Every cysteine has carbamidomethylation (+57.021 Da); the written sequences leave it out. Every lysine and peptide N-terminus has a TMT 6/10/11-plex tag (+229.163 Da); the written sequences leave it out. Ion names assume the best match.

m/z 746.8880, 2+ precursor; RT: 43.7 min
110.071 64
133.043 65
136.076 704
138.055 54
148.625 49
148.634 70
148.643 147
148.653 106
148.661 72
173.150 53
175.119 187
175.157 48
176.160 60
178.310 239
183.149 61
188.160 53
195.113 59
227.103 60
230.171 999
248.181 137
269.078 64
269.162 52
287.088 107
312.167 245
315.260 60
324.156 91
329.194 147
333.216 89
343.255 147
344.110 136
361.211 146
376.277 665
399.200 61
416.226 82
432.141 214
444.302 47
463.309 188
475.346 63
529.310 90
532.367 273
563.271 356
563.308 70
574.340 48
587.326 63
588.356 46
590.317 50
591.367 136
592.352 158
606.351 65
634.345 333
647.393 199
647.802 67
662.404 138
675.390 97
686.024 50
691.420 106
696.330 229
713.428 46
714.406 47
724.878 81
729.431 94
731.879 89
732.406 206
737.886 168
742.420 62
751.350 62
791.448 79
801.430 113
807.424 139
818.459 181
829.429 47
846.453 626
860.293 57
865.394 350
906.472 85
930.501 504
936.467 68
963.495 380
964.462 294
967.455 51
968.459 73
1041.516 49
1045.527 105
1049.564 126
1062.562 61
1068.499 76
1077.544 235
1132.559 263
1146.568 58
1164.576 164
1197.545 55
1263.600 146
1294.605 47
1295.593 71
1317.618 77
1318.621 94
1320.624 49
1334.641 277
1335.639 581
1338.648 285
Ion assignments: 175.12 y(1) | 230.17 cleaved tag | 312.17 y(3)-17 | 329.19 y(3) | 333.22 a(1) | 361.21 b(1) | 399.20 y(4)-17 | 416.23 y(4) | 529.31 y(5) | 563.27 b(3) | 737.89 parent-18^2+ | 742.42 y(7) | 751.35 b(5) | 865.39 b(6) | 930.50 y(9) | 936.47 a(7) | 964.46 b(7) | 1045.53 y(10) | 1077.54 b(8) | 1132.56 y(11) | 1146.57 b(9)-18 | 1164.58 b(9)
Putative peptide: MSDSTNVLSPGR
Conf.: 99%
Lower-ranked matches: none
Mods: only the fixed ones
Formula: C58[13C]4H106N17[15N]O22S
Calculated monoisotopic mass: 1491.7554 Da
Precursor error: +4.0 ppm
Bond coverage: 9 of 11
Precursor neutral mass: 1491.761 Da
Peptide ends: one end was not made by the enzyme

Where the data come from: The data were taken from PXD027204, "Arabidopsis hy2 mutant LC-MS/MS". In terms of species, the sample is from Arabidopsis thaliana. The study asks how the phytochromobilin synthase gene HY2 takes part in the salt stress response of Arabidopsis. Seedlings of wild type (Col-4) and the hy2 mutant were treated with 200 mM NaCl or water (mock) for 5 h. Proteins were compared by TMT6-labelled quantitative proteomics with peptide pre-fractionation. The sample: strain: Col-4; material: seedlings; genotype: wild type; medium: half-strength Murashige and Skoog, 1% sucrose, agar; fraction: 5. Protease for the digest: trypsin. Peptides were fragmented with HCD and the spectra were recorded on Orbitrap Fusion Lumos.